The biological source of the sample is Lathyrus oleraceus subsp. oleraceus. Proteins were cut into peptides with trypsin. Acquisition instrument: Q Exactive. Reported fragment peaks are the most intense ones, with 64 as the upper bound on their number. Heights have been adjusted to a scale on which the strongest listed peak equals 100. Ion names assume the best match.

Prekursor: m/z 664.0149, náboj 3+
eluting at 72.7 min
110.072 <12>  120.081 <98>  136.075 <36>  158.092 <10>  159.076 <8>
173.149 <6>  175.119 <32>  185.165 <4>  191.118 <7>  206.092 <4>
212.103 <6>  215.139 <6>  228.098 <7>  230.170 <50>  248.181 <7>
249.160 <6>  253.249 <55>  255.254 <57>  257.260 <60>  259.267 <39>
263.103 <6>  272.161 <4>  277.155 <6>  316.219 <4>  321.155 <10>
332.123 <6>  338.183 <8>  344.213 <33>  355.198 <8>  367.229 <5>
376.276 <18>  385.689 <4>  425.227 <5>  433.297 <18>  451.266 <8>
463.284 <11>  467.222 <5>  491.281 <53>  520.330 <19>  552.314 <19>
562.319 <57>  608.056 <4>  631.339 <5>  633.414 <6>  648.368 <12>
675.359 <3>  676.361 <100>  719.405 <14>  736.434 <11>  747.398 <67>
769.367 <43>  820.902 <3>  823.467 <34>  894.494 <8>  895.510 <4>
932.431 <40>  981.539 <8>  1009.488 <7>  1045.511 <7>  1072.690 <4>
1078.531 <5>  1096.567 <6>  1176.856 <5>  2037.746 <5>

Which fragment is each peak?
175.119 (y1), 338.183 (y2), 451.266 (y3), 552.314 (y4), 736.434 (y6), 823.467 (y7), 981.539 (y9), 1096.567 (y10), 344.213 (b1), 491.281 (b2), 562.319 (b3), 676.361 (b4), 747.398 (b5), 1009.488 (b7), 158.092 (y1-17), 321.155 (y2-17), 648.368 (y5-17), 719.405 (y6-17), 316.219 (a1), 463.284 (a2), 159.076 (SA internal), 215.139 (LT internal), 249.160 (LY-28 internal), 263.103 (FD internal), 272.161 (SAL internal), 277.155 (LY internal), 120.081 (imm(F)), 136.075 (imm(Y)), 230.170 (tag ion)

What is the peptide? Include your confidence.
- (+229.16)-NFANAFDSASALTLYR	0.99